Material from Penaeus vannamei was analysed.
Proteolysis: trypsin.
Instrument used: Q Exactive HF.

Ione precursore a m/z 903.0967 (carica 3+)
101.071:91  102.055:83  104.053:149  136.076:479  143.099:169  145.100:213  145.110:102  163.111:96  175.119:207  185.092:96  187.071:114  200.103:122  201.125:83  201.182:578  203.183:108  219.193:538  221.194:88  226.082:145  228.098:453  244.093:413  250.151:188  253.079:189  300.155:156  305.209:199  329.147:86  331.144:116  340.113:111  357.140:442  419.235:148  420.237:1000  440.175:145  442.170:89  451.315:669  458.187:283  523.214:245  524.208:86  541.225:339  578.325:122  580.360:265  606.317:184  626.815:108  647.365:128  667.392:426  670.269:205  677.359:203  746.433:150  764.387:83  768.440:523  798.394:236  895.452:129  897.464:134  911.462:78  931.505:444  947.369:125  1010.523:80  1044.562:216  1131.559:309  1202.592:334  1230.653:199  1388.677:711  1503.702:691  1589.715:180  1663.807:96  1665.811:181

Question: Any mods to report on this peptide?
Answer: Yes. To report: acetylation on the N-terminus and an iTRAQ 8-plex tag on K21.

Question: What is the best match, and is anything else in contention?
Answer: [Acetyl]-ANETTEQMAQMSLGELYTSEK[iTRAQ8plex]
ID confidence: 99%
Next best: n/a

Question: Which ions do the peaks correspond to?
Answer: 101.071 imm. Q | 102.055 imm. E | 104.053 imm. M | 136.076 imm. Y | 200.103 a2 | 228.098 b2 | 300.155 internal-LGE | 329.147 a3 | 331.144 internal-QMA | 340.113 b3-NH3 | 357.140 b3 | 440.175 b4-H2O | 451.315 y1 | 458.187 b4 | 541.225 b5-H2O | 580.360 y2 | 667.392 y3 | 670.269 b6-H2O | 768.440 y4 | 931.505 y5 | 947.369 b8 | 1230.653 y8

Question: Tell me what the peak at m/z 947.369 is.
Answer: m/z 947.369 represents b8, namely the first 8 residues (ANETTEQM), charge 1+.

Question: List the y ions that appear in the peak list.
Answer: y1, y2, y3, y4, y5 and y8.

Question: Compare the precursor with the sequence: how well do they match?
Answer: That is an error of +0.4 ppm, since the calculated m/z is 903.0963.